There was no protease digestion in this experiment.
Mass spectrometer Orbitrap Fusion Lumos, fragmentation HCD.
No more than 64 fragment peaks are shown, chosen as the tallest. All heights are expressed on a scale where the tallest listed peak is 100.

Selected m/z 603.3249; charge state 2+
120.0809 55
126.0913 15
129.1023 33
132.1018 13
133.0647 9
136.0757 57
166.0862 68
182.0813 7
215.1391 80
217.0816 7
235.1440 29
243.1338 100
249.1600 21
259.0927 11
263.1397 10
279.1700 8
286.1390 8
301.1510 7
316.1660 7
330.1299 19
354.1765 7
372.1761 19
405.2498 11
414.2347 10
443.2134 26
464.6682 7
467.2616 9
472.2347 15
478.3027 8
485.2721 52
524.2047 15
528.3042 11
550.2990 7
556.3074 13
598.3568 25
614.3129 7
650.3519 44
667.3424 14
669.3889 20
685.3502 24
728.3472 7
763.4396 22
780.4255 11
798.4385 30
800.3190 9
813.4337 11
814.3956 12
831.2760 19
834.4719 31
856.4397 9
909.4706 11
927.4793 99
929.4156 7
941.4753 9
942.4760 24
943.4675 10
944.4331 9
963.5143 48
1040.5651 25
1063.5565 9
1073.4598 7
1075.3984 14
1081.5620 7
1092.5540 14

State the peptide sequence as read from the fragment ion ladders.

Precursor m/z 603.3249, charge 2+, neutral mass 1204.635 Da.

y fragments, read from the C-terminus, starting with one water and one proton (19.018):
y1 166.0862: +147.0684 = F
y2 279.1700: +113.0838 = L/I
y4 478.3027: +199.1327 = a gap that could be A + K
y6 650.3519: +172.0492 = a gap that could be D + G
y7 763.4396: +113.0877 = L/I
y8 834.4719: +71.0323 = A
y9 963.5143: +129.0424 = E
y10 1092.5540: +129.0397 = E
Subtracting the last y ion from MH+: 113.09 = L/I

In the b series, reading runs from the N-terminus and begins at a proton (1.007):
b2 243.1338: +242.1265 = a gap that could be E + L/I, or K + N
b3 372.1761: +129.0423 = E
b4 443.2134: +71.0373 = A
b 728.3472: +285.1338 = a gap that could be E + R, or V + W
b 856.4397: +128.0925 = K
b 927.4793: +71.0396 = A
b 1040.5651: +113.0858 = L/I
From the final b ion to the full peptide (MH+, water subtracted): 147.07 = F

So far the sequence reads LEEAL(172.0492 Da)KALF, with masses in place of the unread parts. Each L may be isoleucine.

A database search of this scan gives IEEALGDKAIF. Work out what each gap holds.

172.0492 Da is GD, whose residues add up to 172.048.
Its calculated mass is 1204.634 Da, and the precursor gives 1204.635.

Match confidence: 99%
Fragment annotation: 243.1338: b2 | 927.4793: b9 | 215.1391: a2 | 166.0862: y1 | 120.0809: imm. F | 963.5143: y9 | 650.3519: y6 | 834.4719: y8 | 443.2134: b4 | 1040.5651: b10 | 763.4396: y7 | 330.1299: internal-EEA | 372.1761: b3 | 1092.5540: y10 | 909.4706: b9-H2O | 259.0927: internal-EE | 414.2347: internal-LGDK | 856.4397: b8 | 478.3027: y4 | 279.1700: y2 | 286.1390: internal-LGD | 728.3472: b7 | 301.1510: internal-GDK